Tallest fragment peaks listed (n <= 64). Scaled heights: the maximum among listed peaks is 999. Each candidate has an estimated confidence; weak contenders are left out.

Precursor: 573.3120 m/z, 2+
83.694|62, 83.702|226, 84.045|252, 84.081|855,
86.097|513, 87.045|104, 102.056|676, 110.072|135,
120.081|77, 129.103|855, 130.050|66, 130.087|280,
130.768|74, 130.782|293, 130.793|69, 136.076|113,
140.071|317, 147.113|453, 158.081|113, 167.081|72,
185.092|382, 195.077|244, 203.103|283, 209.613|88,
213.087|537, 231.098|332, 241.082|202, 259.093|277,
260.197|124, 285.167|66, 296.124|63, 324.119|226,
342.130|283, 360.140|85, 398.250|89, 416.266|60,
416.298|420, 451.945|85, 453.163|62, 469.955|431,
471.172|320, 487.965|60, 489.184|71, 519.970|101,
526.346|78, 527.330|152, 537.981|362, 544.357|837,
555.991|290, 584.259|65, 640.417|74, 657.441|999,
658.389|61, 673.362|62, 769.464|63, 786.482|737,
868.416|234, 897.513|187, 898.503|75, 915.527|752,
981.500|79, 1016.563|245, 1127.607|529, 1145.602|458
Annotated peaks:
147.113	y1
260.197	y2
416.298	y3
544.357	y4
657.441	y5
786.482	y6
915.527	y7
231.098	b2
360.140	b3
489.184	b4
129.103	y1-H2O
130.087	y1-NH3
526.346	y4-H2O
527.330	y4-NH3
640.417	y5-NH3
769.464	y6-NH3
897.513	y7-H2O
898.503	y7-NH3
213.087	b2-H2O
342.130	b3-H2O
471.172	b4-H2O
584.259	b5-H2O
868.416	b7-H2O
981.500	b8-H2O
102.056	a1
203.103	a2
241.082	int. EE-H2O
259.093	int. EE
285.167	int. QR
398.250	int. LQR
84.045	Imm-E-H2O
84.081	Imm-K-NH3
86.097	Imm-L/I
Best candidate: ETEELQRIK (confidence 99%)
Mods: none; Precursor mass error: +0.6 ppm; Share of listed intensity explained: 67%; Bond coverage: 7 of 8; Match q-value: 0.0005; Protein: Cytohesin-4 (CYTH4, Q9UIA0); Species: Homo sapiens; Order not fixed by the main ion series: E1-T2

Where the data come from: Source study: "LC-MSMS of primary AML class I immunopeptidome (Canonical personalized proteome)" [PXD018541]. Species: Homo sapiens. Sample conditions: material: leukemic blasts; clinical group: acute myeloid leukemia; extract: MHC class I peptides. Protease: none. Acquisition was done on Q Exactive HF.